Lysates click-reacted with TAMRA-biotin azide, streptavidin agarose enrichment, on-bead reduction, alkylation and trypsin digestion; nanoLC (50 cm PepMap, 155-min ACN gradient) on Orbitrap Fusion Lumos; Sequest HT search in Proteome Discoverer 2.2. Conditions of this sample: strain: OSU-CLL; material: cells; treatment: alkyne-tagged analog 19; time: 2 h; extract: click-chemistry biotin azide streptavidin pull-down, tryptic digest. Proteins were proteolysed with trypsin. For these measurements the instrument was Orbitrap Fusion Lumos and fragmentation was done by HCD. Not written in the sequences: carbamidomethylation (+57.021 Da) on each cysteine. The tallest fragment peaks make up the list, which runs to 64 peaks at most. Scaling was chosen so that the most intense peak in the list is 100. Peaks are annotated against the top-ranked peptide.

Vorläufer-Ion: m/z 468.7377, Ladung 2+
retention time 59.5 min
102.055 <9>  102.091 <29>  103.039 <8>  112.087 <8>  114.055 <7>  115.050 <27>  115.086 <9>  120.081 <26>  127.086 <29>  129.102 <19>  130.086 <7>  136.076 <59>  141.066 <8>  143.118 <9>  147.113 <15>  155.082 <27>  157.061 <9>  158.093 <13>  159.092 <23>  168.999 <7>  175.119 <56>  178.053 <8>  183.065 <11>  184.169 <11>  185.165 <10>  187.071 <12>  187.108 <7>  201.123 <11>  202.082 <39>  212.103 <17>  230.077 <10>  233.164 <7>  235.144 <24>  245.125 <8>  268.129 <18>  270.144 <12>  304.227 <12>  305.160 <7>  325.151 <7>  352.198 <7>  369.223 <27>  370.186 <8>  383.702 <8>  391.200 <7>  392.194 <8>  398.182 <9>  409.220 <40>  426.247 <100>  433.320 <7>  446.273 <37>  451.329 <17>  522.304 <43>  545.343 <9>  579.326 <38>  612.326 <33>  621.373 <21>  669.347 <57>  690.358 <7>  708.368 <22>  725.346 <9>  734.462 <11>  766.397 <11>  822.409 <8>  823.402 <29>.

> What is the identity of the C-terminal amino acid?
R = arginine.

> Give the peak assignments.
175.12 y1+ +R, 369.22 y3+ +PP, 426.25 y4+ +G, 612.33 y5+ +W, 669.35 y6+ +G, 766.40 y7+ +P, 383.70 y7++, 114.06 b1+ +[+42.0106]-A, 268.13 b3+ +GP, 325.15 b4+ +G, 158.09 y1-NH3+, 352.20 y3-NH3+, 409.22 y4-NH3+, 212.10 int. GPG, 398.18 int. GPGW, 112.09 immonium R-NH3, 159.09 immonium W

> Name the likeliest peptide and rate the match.
[+42.0106]-AGPGWGPPR [99%]

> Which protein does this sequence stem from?
Serine/threonine-protein kinase ULK3 (ULK3, Q6PHR2), residues 2 to 10.